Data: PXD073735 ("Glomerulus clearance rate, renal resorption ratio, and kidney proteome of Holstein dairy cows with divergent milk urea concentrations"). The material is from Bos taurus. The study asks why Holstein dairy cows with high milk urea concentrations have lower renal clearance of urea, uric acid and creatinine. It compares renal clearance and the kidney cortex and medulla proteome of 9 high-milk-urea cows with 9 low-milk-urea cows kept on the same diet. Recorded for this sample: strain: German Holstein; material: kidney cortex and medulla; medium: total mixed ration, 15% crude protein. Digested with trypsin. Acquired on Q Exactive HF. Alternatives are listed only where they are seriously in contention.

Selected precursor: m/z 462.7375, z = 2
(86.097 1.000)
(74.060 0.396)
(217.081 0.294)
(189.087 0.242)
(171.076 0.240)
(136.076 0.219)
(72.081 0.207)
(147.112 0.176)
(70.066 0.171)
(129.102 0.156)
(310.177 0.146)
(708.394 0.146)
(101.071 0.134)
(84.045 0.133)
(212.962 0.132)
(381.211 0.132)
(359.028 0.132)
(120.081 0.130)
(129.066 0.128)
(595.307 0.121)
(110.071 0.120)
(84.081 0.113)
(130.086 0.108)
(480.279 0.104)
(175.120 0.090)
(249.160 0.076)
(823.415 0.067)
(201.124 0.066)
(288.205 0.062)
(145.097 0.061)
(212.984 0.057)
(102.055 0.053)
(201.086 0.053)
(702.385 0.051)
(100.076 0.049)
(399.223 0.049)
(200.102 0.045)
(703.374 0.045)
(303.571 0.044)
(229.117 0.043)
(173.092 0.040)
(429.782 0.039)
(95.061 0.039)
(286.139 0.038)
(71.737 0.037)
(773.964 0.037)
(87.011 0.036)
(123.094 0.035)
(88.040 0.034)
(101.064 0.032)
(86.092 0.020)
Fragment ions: 147.112 = y1 +K, 310.177 = y2 +Y, 381.211 = y3 +A, 480.279 = y4 +V, 595.307 = y5 +D, 708.394 = y6 +L, 823.415 = y7 +D, 217.081 = b2 +TD, 129.102 = y1-H2O, 130.086 = y1-NH3, 74.060 = a1, 189.087 = a2, 201.124 = internal DL-CO, 229.117 = internal DL, 286.139 = internal DVA, 399.223 = internal LDVA, 72.081 = V immonium, 84.081 = K-NH3 immonium, 86.097 = L/I immonium, 88.040 = D immonium, 136.076 = Y immonium
Top candidate: TDLDVAYK (0.99)
Modifications: none | Molecular formula: C41H65N9O15 | Error: +0.5 ppm | Explained intensity: 62% | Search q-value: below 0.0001 | Protein: Store-operated calcium entry-associated regulatory factor (SARAF, Q08E24) | Species: Bos taurus | Observed mass: 923.460 Da